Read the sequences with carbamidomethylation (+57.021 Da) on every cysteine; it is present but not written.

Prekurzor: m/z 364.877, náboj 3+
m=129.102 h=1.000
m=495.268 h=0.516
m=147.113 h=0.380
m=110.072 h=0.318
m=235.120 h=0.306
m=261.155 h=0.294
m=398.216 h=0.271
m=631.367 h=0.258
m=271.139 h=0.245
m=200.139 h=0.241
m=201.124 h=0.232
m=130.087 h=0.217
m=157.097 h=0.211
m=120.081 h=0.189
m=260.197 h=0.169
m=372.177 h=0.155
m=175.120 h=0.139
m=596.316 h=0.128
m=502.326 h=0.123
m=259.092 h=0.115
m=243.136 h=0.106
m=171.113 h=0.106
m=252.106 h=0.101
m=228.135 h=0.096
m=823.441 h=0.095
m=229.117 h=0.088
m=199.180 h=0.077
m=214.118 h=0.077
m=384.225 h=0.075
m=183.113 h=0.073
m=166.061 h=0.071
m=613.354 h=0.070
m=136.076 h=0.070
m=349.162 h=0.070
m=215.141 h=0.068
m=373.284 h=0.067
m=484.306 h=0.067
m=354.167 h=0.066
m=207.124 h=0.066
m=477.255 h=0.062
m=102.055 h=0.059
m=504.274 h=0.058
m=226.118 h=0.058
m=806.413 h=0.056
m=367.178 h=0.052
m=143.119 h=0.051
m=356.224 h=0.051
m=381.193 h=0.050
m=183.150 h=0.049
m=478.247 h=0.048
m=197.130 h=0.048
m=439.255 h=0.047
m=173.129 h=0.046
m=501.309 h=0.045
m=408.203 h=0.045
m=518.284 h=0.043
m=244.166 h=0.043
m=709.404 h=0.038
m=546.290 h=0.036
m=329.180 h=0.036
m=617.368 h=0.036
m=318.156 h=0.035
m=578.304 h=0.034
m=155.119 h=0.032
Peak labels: y1+ +K at 147.113 | y2+ +N at 261.155 | y3+ +H at 398.216 | y4+ +P at 495.268 | y5+ +T at 596.316 | y6+ +L at 709.404 | y7+ +N at 823.441 | b2+ +IG at 171.113 | b4+ +VN at 384.225 | y1-H2O+ at 129.102 | y1-NH3+ at 130.087 | y3-NH3+ at 381.193 | y4-H2O+ at 477.255 | y4-NH3+ at 478.247 | y5-H2O+ at 578.304 | y7-NH3+ at 806.413 | a2+ at 143.119 | internal GVN at 271.139 | internal NLT at 329.180 | internal PHN at 349.162 | imm H at 110.072
Proposed sequence: IGVNLTPHNK 0.99
Elemental formula: C48H81N15O14 | Calculated monoisotopic mass: 1091.6087 Da | Matched intensity: 50% | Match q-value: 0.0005 | From protein: Pyrroline-5-carboxylate reductase (Pycr1, A0ABK0LMJ1) | Residues: 122-131

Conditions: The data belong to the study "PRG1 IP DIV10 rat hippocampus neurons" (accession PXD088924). This sample is of Rattus norvegicus origin. The sample: material: primary hippocampal neurons, immunoprecipitate; time: 10 days in vitro. The enzyme used for digestion was trypsin. Acquired on Q Exactive HF-X. Fragments with a clear isotope pattern were recalculated as singly charged ions.